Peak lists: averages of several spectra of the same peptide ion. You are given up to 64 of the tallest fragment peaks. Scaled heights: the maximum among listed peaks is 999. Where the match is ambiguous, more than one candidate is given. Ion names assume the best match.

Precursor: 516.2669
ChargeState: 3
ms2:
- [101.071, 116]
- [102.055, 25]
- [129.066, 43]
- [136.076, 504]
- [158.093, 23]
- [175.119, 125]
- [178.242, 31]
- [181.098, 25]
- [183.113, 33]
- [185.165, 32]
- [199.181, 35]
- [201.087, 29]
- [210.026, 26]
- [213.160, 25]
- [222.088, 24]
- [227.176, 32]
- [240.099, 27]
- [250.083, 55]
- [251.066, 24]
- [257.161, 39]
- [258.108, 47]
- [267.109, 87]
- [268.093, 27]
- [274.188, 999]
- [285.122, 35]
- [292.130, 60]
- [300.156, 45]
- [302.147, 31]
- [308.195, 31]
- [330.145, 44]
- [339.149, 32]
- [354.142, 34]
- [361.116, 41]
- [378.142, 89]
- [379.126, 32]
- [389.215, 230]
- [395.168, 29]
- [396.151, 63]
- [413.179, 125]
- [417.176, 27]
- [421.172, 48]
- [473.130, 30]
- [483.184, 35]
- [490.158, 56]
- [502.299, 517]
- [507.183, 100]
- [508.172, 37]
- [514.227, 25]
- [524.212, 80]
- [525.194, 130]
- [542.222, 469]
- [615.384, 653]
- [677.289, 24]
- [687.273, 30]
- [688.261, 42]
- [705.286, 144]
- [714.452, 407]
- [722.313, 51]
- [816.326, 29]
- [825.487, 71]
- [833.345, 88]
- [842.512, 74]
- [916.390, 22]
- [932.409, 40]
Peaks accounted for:
mz,ion
175.119,y1 +R
274.188,y2 +V
389.215,y3 +D
502.299,y4 +L
615.384,y5 +L
308.195,y5(2+)
714.452,y6 +V
842.512,y7 +Q
285.122,b2 +(+42.01)-QN
413.179,b3 +Q
542.222,b4 +E
705.286,b5 +Y
833.345,b6 +Q
932.409,b7 +V
158.093,y1-17
257.161,y2-17
825.487,y7-17
267.109,b2-18
268.093,b2-17
395.168,b3-18
396.151,b3-17
524.212,b4-18
525.194,b4-17
687.273,b5-18
688.261,b5-17
816.326,b6-17
514.227,a4
677.289,a5
185.165,internal-VL-28
199.181,internal-LL-28
213.160,internal-VL
227.176,internal-LL
240.099,internal-QE-18
258.108,internal-QE
292.130,internal-YQ
421.172,internal-QEY
101.071,Q immonium
102.055,E immonium
136.076,Y immonium
Match: (+42.01)-QNQEYQVLLDVR
Conf.: 0.99
Modified residues: acetylation on the N-terminus | Elemental formula: C67H107N19O23 | Calculated monoisotopic mass: 1545.7787 Da | Cleavages seen: 10 of 11 | Order taken from the database: Q1-N2

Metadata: Organism: Homo sapiens. These are HCD spectra.